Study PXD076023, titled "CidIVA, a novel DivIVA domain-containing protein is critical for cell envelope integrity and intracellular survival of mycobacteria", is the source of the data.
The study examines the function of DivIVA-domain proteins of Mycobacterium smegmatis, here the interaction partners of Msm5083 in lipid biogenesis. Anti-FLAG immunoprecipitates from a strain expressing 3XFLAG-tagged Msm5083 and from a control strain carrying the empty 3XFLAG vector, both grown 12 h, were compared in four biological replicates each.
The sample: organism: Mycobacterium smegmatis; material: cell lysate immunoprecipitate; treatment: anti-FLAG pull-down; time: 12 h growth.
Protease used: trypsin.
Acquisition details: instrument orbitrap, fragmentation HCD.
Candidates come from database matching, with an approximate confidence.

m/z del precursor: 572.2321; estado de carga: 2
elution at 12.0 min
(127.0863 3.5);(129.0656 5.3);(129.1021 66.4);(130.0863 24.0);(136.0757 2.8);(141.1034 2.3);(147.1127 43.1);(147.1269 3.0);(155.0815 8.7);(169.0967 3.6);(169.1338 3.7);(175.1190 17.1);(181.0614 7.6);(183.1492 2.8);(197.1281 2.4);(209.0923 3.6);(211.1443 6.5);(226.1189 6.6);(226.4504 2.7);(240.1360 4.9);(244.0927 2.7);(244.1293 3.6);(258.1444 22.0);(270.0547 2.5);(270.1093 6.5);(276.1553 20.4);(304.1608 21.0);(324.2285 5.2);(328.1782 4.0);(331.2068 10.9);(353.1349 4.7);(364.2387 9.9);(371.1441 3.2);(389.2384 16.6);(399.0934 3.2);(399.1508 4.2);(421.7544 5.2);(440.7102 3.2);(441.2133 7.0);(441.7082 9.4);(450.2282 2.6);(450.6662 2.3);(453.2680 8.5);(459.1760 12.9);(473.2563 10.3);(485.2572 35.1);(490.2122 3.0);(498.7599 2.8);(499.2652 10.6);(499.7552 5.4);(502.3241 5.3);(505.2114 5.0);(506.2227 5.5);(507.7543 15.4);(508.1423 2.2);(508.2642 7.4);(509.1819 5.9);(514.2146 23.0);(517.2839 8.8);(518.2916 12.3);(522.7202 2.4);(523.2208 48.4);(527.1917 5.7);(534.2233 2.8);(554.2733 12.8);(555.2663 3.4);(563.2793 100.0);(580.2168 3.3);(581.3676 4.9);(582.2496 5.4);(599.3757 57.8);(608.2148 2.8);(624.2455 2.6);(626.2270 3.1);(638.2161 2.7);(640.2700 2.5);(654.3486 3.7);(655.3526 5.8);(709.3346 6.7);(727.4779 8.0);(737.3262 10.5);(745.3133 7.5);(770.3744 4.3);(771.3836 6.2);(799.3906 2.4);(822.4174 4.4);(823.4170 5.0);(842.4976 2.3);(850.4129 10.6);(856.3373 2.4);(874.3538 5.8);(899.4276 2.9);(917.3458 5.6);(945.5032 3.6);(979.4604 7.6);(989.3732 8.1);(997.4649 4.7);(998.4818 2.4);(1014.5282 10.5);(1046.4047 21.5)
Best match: PGDEYYDER (good)
Modifications: none | Chemical formula: C49H66N12O20 | Precursor error: -1.7 ppm | Share of listed intensity explained: 12% | Backbone bonds with an ion: 7 of 8 | Neutral mass: 1142.450 Da
Fragment assignments: [(1046.4047, "y8"), (304.1608, "y2"), (175.1190, "y1"), (155.0815, "b2"), (989.3732, "y7"), (745.3133, "y5"), (270.1093, "b3"), (874.3538, "y6"), (582.2496, "y4"), (399.1508, "b4"), (127.0863, "a2"), (136.0757, "imm Y"), (856.3373, "y6-H2O")]